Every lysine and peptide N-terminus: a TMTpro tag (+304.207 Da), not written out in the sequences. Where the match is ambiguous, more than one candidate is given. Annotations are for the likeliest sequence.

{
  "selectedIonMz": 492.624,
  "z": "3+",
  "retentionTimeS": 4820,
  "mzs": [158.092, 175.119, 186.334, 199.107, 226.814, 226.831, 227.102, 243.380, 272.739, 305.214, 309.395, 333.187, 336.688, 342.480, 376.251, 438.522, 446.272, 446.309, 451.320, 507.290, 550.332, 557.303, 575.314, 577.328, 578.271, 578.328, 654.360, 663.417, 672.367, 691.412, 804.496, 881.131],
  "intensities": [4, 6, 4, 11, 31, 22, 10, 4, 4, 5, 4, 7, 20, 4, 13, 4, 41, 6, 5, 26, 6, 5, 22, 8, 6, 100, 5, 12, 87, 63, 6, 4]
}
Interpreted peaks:
  158.092 y1-NH3
  175.119 y1
  199.107 PE-CO internal
  227.102 PE internal
  305.214 intact tag
  333.187 y3
  336.688 y6^2+
  376.251 b1
  446.272 y4
  507.290 b2
  550.332 a3
  557.303 y5-H2O
  575.314 y5
  578.328 b3
  654.360 y6-H2O
  663.417 a4
  672.367 y6
  691.412 b4
  804.496 b5
Call: AMALIPEIGTR
Conf.: high
Modified residues: only the fixed ones
Intensity explained: 81%
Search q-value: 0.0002
Order not fixed by the main ion series: G9-T10

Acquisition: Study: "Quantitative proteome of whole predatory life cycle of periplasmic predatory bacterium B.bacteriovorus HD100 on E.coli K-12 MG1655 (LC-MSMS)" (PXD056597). The origin of the sample is Bdellovibrio bacteriovorus HD100. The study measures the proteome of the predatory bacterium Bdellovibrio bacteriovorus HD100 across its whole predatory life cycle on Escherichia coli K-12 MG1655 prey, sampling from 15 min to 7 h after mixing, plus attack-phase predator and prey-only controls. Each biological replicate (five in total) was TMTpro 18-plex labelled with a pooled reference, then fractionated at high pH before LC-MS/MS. The proteins had been digested by trypsin. The data come from Orbitrap Fusion Lumos.